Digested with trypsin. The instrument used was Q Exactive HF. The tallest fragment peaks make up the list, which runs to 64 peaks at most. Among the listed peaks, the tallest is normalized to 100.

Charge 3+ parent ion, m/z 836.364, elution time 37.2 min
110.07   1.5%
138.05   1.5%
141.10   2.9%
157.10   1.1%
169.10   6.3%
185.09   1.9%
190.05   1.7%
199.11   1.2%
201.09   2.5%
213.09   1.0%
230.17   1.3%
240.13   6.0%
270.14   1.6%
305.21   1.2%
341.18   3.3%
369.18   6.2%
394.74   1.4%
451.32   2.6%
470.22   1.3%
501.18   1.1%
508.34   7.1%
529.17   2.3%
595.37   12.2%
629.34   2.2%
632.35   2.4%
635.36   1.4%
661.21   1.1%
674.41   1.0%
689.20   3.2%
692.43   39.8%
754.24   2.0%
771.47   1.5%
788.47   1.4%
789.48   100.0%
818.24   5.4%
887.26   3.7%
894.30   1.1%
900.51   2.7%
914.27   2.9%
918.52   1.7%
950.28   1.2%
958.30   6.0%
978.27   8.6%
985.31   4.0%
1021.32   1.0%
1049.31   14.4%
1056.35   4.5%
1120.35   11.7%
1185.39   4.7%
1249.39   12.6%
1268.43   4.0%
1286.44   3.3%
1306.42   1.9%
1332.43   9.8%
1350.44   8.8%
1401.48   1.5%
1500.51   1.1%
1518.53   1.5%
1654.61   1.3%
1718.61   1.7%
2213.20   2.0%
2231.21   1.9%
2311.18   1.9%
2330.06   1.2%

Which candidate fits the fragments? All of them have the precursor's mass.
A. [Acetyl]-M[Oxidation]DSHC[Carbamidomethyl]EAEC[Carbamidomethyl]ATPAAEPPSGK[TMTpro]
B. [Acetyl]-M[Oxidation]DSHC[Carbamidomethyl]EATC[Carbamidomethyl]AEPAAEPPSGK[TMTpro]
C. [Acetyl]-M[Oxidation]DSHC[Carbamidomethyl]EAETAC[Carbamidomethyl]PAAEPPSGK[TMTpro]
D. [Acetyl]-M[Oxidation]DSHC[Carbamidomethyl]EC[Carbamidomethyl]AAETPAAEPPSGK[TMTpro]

Pick D, [Acetyl]-M[Oxidation]DSHC[Carbamidomethyl]EC[Carbamidomethyl]AAETPAAEPPSGK[TMTpro]. Ion matches (b and y): 14 for A, 13 for B, 13 for C and 17 for D.

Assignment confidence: 99%
Fragment matches: 110.07 -> imm(H), 141.10 -> int. PA-CO, 157.10 -> int. PS-CO, 169.10 -> int. PA, 185.09 -> int. PS, 190.05 -> b1, 199.11 -> int. TP, 201.09 -> int. AE, 240.13 -> int. PAA, 270.14 -> int. TPA, 305.21 -> tag ion, 341.18 -> int. TPAA, 369.18 -> int. PAAE, 451.32 -> y1, 501.18 -> a4, 508.34 -> y2, 529.17 -> b4, 595.37 -> y3, 661.21 -> a5, 674.41 -> y4-H2O, 689.20 -> b5, 692.43 -> y4, 754.24 -> b6-CH4SO, 771.47 -> y5-H2O, 789.48 -> y5, 818.24 -> b6, 900.51 -> y6-H2O, 914.27 -> b7-CH4SO, 918.52 -> y6, 950.28 -> a7, 978.27 -> b7, 985.31 -> b8-CH4SO, 1021.32 -> a8, 1049.31 -> b8, 1056.35 -> b9-CH4SO, 1120.35 -> b9, 1185.39 -> b10-CH4SO, 1249.39 -> b10, 1286.44 -> b11-CH4SO, 1332.43 -> b11-H2O, 1350.44 -> b11, 1500.51 -> b13-H2O, 1518.53 -> b13, 1654.61 -> b15-CH4SO, 1718.61 -> b15